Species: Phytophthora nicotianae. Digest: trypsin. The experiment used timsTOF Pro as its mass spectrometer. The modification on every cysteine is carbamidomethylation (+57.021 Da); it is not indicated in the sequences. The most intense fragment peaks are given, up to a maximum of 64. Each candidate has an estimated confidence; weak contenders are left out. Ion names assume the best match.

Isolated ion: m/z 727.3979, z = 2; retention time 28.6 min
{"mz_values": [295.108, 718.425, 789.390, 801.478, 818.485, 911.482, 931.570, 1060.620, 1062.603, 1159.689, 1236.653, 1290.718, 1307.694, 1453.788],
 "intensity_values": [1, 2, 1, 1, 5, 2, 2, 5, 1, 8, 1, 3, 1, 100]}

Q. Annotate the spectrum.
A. y7+ = 818.485, y8+ = 931.570, y9+ = 1060.620, y10+ = 1159.689, y11+ = 1290.718, b2+ = 295.108, b10+ = 1236.653, b11+ = 1307.694, p+ = 1453.788

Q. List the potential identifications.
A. YMVELSRPFLAK, probability 99%

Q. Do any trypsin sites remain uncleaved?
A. No missed sites.